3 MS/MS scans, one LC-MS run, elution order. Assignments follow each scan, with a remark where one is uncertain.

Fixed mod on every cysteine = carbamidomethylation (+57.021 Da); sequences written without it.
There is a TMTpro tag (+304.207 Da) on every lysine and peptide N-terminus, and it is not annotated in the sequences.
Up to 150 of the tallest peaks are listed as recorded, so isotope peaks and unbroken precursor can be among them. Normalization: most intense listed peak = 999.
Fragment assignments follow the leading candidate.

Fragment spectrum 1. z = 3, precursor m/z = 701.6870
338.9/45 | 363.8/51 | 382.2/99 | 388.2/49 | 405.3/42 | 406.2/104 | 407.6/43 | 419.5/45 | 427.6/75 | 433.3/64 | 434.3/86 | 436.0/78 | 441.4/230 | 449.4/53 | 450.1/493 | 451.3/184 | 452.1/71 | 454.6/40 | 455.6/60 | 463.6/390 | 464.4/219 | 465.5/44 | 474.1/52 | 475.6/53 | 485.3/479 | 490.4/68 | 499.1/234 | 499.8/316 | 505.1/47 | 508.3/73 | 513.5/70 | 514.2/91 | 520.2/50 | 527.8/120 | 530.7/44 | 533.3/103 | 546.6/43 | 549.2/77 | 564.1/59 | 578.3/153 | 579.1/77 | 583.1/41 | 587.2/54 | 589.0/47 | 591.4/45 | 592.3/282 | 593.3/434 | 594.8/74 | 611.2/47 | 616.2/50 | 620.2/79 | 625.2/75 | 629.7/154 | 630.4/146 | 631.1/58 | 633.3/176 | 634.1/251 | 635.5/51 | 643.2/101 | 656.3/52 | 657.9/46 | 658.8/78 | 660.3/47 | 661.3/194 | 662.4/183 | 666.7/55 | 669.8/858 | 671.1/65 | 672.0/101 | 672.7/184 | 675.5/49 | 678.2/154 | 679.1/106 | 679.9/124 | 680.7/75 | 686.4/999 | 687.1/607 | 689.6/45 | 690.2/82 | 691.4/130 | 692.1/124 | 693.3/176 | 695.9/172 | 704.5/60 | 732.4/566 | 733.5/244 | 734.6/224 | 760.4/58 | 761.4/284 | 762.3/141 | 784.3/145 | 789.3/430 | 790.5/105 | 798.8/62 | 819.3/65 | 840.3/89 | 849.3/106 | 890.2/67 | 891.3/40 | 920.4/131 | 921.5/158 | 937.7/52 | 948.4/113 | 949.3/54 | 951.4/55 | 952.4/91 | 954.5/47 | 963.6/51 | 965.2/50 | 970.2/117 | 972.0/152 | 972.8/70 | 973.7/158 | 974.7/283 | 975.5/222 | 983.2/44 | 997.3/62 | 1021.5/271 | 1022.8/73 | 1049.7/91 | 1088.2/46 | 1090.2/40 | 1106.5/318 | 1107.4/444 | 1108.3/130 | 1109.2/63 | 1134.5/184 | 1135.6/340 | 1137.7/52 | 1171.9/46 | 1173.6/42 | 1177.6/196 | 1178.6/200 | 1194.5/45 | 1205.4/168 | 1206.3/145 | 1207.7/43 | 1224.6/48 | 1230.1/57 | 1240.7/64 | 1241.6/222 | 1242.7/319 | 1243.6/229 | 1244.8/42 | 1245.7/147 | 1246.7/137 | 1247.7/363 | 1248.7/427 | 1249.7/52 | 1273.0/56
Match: no confident match

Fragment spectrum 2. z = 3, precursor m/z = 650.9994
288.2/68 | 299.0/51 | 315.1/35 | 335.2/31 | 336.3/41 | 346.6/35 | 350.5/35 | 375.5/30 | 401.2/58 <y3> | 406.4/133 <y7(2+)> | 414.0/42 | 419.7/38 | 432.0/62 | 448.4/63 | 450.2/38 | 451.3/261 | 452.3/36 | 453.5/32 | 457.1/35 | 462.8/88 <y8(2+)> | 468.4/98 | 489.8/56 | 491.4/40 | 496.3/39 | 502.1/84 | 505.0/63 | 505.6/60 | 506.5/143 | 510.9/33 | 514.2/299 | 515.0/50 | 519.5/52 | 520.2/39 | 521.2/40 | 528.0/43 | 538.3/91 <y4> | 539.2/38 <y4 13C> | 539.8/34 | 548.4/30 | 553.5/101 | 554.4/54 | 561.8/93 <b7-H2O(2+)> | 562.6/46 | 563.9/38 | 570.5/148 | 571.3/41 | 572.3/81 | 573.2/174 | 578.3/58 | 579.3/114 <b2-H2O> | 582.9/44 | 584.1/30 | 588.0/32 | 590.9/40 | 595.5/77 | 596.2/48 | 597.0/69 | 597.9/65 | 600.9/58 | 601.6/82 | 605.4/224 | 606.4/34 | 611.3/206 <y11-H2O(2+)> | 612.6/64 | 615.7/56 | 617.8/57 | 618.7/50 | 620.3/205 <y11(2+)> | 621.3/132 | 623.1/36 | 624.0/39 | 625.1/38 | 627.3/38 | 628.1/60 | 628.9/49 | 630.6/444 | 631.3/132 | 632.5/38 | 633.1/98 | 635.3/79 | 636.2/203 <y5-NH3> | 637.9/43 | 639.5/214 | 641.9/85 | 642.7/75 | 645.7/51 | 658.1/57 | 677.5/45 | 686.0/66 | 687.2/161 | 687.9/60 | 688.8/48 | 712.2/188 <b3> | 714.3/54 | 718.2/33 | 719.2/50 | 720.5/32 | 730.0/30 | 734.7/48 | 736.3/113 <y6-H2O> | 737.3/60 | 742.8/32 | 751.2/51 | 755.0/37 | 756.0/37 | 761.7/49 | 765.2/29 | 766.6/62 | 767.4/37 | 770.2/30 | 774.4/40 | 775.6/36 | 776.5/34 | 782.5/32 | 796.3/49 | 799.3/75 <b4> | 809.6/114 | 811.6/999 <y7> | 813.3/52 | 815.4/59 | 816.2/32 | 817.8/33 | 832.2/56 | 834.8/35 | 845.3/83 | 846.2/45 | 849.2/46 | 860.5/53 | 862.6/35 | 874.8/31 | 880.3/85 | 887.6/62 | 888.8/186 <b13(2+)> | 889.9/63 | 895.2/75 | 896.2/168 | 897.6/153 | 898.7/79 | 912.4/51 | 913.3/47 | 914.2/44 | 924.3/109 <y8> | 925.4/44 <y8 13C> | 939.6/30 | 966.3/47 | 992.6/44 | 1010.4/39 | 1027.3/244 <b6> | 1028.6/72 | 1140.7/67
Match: YEDSNNLGTS(+27.99)HLLR
Confidence in the match: likely
Not ruled out: YEDSNNLGT(+27.99)SHLLR (long shot)
The peaks do not settle the modification site.

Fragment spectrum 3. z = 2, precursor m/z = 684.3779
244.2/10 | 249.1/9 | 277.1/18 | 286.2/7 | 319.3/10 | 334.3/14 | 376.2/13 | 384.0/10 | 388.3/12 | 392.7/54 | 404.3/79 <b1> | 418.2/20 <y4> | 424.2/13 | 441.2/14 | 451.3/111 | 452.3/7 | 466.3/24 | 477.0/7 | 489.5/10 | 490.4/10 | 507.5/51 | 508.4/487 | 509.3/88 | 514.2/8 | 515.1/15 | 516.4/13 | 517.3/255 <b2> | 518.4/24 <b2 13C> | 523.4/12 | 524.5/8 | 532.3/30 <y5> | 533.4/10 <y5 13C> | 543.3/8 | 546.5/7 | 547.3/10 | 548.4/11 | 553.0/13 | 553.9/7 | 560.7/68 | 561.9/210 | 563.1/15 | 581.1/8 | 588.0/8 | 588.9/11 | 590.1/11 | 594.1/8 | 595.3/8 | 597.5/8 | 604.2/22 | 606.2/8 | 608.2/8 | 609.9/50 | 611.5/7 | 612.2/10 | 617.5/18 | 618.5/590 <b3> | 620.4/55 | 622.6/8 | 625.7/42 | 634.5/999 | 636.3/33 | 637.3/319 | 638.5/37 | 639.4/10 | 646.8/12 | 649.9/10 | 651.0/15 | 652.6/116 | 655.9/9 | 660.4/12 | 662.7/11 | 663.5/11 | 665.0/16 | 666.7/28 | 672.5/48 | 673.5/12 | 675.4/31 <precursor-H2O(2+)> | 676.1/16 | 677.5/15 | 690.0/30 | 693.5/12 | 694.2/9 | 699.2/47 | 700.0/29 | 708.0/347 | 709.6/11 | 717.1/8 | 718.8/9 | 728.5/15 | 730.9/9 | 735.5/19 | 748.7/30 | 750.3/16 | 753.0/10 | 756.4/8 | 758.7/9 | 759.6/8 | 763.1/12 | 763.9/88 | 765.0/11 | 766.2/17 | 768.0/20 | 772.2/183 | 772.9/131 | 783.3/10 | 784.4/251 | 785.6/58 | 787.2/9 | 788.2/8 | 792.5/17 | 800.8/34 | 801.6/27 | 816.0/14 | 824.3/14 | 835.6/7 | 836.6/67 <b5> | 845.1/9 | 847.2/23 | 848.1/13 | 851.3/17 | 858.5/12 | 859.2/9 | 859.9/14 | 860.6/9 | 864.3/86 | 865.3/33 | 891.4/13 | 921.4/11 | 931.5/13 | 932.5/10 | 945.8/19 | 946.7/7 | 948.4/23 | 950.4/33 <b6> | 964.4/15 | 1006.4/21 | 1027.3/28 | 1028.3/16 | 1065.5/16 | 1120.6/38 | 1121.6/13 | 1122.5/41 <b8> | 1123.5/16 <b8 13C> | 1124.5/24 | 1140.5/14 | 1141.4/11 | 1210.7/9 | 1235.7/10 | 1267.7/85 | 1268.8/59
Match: VITAFNDGLN
Confidence in the match: likely

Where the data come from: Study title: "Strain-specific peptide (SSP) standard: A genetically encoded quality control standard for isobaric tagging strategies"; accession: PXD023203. Sample species: Mus musculus. A TMTpro 16-plex reference sample built from liver proteomes of eight genetically divergent mouse strains serves as a standard to measure reporter-ion interference, using peptides carrying strain-specific missense variants. The same mixed standard was injected in triplicate with three acquisition methods (high-resolution MS2, SPS-MS3, real-time-search MS3), each with and without FAIMS ion mobility. Sample details: material: liver; mixed channels: liver from 8 mouse strains (129S1/SvImJ, A/J, C57BL/6J, CAST/EiJ, NOD/ShiLtJ, NZO/HlLtJ, PWK/PhJ, WSB/EiJ). Protein cleavage by trypsin. MS2 spectra: CID, acquired on Orbitrap Eclipse. MS2 resolution: low (0.5 m/z tolerance).